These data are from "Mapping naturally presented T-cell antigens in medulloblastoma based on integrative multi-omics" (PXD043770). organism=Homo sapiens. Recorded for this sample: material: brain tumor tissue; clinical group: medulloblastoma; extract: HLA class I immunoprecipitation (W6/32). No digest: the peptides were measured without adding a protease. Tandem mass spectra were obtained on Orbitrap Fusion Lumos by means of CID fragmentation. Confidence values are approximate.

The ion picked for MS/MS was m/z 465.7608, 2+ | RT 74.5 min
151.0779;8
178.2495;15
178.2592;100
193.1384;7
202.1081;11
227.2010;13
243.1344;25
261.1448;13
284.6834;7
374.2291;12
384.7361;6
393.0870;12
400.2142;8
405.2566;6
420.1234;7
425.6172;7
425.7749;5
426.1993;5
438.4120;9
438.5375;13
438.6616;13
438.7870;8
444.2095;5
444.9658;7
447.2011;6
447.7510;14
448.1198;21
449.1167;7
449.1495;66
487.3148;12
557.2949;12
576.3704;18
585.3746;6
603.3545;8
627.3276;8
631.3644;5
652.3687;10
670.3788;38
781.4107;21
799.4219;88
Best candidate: EVAGSLLEL [85%]; else EKADLLEL [15%]
Mods: none
Molecular formula: C41H71N9O15
Precursor mass error: +0.1 ppm
Explained intensity: 37%
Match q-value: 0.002
Order taken from the database: E1-A3, G4-S5
Annotation (best match): y_2-H2O 243.1344 | y_2 261.1448 | y_3 374.2291 | b_5-H2O 426.1993 | b_5 444.2095 | y_4 487.3148 | b_6 557.2949 | y_6 631.3644 | b_7-H2O 652.3687 | b_7 670.3788 | b_8-H2O 781.4107 | b_8 799.4219